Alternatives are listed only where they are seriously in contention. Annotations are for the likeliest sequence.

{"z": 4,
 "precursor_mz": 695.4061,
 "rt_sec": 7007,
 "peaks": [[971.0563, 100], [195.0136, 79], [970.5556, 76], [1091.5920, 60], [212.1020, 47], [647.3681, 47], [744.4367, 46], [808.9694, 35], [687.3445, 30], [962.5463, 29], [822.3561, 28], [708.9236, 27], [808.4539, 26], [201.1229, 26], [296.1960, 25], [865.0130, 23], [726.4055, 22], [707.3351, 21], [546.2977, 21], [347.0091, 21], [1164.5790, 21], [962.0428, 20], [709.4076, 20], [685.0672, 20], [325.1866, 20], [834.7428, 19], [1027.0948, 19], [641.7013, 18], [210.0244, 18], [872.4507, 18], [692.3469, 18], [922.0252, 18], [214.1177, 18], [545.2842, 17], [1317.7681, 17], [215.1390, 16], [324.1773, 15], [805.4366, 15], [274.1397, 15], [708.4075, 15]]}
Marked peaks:
y9	1091.5920
y9²⁺	546.2977
y11 +LL	1317.7681
y12²⁺ +V	708.9236
y13²⁺ +A	744.4367
y14²⁺ +Q	808.4539
y15²⁺ +I	865.0130
y16²⁺ +N	922.0252
y17²⁺ +P	970.5556
y17³⁺	647.3681
y18²⁺ +L	1027.0948
y18³⁺	685.0672
b2 +VT	201.1229
b8	726.4055
y17-NH3²⁺	962.0428
b3-H2O	296.1960
b8-H2O	708.4075
internal PN	212.1020
internal GGV	214.1177
internal TI	215.1390
internal LPN	325.1866
y17-NH3²⁺ iso1	962.5463
y17²⁺ iso1	971.0563
Candidate: VTIAQGGVLPNIQAVLLPKKTESHHK (good, 90%)
PTMs: none | Molecular formula: C125H212N36O35 | Monoisotopic mass: 2777.5916 Da | Precursor mass error: +1.3 ppm | Share of listed intensity explained: 64% | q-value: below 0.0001 | Observed mass: 2777.595 Da

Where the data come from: Species in the dataset: Homo sapiens and Mus musculus. Protease for the digest: trypsin. The mass spectrometer was Q Exactive.